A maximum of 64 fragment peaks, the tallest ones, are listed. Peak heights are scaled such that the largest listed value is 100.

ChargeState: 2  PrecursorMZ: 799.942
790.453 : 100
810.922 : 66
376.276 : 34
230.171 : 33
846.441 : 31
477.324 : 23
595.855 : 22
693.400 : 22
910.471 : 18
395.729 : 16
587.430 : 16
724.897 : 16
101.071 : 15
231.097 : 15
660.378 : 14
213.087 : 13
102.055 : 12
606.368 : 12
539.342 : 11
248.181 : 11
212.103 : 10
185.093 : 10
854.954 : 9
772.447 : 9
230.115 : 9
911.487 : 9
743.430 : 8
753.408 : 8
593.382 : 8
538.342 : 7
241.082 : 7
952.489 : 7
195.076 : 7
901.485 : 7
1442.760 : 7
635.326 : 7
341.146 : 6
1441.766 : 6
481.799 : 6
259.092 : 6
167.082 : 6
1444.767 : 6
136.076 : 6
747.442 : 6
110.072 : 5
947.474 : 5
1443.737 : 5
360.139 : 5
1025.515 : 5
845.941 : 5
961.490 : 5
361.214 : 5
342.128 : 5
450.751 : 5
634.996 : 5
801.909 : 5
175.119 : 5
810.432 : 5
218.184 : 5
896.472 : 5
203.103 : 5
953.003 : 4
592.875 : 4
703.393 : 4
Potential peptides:
1) [TMT6plex]-MQQAGMALYK[TMT6plex] [probable]
Explained intensity: 14% | Bonds covered: 4 of 9 | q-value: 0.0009 | From protein: N-alpha-acetyltransferase 25, NatB auxiliary subunit (Naa25, Q6QI44) | Residues: 132-141 | Taxon: Rattus norvegicus | Neutral mass: 1597.869 Da | Stretches of unproven order: Q2-A7
Fragment assignments:
790.453 : 100 <unassigned>
810.922 : 66 <unassigned>
376.276 : 34 <y1>
230.171 : 33 <whole tag>
846.441 : 31 <unassigned>
477.324 : 23 <unassigned>
595.855 : 22 <unassigned>
693.400 : 22 <unassigned>
910.471 : 18 <unassigned>
395.729 : 16 <unassigned>
587.430 : 16 <unassigned>
724.897 : 16 <unassigned>
101.071 : 15 <Imm-Q>
231.097 : 15 <unassigned>
660.378 : 14 <unassigned>
213.087 : 13 <unassigned>
102.055 : 12 <unassigned>
606.368 : 12 <unassigned>
539.342 : 11 <y2>
248.181 : 11 <unassigned>
212.103 : 10 <unassigned>
185.093 : 10 <unassigned>
854.954 : 9 <unassigned>
772.447 : 9 <unassigned>
230.115 : 9 <unassigned>
911.487 : 9 <unassigned>
743.430 : 8 <unassigned>
753.408 : 8 <unassigned>
593.382 : 8 <unassigned>
538.342 : 7 <unassigned>
241.082 : 7 <unassigned>
952.489 : 7 <unassigned>
195.076 : 7 <unassigned>
901.485 : 7 <unassigned>
1442.760 : 7 <unassigned>
635.326 : 7 <unassigned>
341.146 : 6 <unassigned>
1441.766 : 6 <unassigned>
481.799 : 6 <unassigned>
259.092 : 6 <unassigned>
167.082 : 6 <unassigned>
1444.767 : 6 <unassigned>
136.076 : 6 <Imm-Y>
747.442 : 6 <unassigned>
110.072 : 5 <unassigned>
947.474 : 5 <b7>
1443.737 : 5 <unassigned>
360.139 : 5 <unassigned>
1025.515 : 5 <unassigned>
845.941 : 5 <unassigned>
961.490 : 5 <unassigned>
361.214 : 5 <b1>
342.128 : 5 <unassigned>
450.751 : 5 <unassigned>
634.996 : 5 <unassigned>
801.909 : 5 <unassigned>
175.119 : 5 <unassigned>
810.432 : 5 <unassigned>
218.184 : 5 <unassigned>
896.472 : 5 <unassigned>
203.103 : 5 <unassigned>
953.003 : 4 <unassigned>
592.875 : 4 <unassigned>
703.393 : 4 <unassigned>

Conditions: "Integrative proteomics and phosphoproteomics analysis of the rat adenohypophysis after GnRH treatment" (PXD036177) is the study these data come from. This one is from Rattus norvegicus. Experimental condition: material: adenohypophysis; multiplexed conditions: negative control and GnRH (gonadorelin) treated. The proteins underwent trypsin digestion. Acquired on Q Exactive HF with HCD.